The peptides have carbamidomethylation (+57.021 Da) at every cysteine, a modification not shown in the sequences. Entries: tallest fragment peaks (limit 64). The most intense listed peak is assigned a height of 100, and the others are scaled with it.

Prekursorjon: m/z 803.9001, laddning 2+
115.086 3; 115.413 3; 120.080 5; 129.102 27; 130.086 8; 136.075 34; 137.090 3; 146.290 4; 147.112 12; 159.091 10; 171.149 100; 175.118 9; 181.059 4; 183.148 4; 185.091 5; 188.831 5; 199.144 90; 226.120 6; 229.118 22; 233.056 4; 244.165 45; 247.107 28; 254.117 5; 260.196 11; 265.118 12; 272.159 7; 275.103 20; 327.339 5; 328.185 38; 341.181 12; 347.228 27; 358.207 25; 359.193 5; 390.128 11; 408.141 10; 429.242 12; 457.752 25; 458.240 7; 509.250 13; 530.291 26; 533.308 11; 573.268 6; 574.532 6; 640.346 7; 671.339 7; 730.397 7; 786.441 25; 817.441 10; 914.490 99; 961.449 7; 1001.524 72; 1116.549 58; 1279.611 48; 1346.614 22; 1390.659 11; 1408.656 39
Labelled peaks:
- y1, 147.112
- y2, 244.165
- y3, 358.207
- y4, 429.242
- y5, 530.291
- y8, 817.441
- y9, 914.490
- y9++, 457.752
- y10, 1001.524
- y11, 1116.549
- y12, 1279.611
- y13, 1408.656
- b2, 199.144
- b3, 328.185
- y1-H2O, 129.102
- y1-NH3, 130.086
- y3-NH3, 341.181
- b13-NH3, 1346.614
- a2, 171.149
- SP internal, 185.091
- VE internal, 229.118
- EYD-H2O internal, 390.128
- EYD internal, 408.141
- immonium Y, 136.075
Interpretation: VVEYDSPSSLTANPK (prob. 0.99)
Chemical formula: C70H111N17O26 | Monoisotopic mass: 1605.7886 Da | Error: -1.8 ppm | Cleavages seen: 11 of 14 | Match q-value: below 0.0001 | Taxon: Mytilus edulis | Precursor neutral mass: 1605.786 Da | Stretches of unproven order: S8-L10

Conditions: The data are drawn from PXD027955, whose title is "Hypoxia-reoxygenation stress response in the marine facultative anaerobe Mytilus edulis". Sample species: Mytilus edulis. Conditions of this sample: material: digestive gland mitochondria; extract: phosphoprotein enrichment; treatment: normoxic control. The digesting enzyme was trypsin. Instrument | Q Exactive.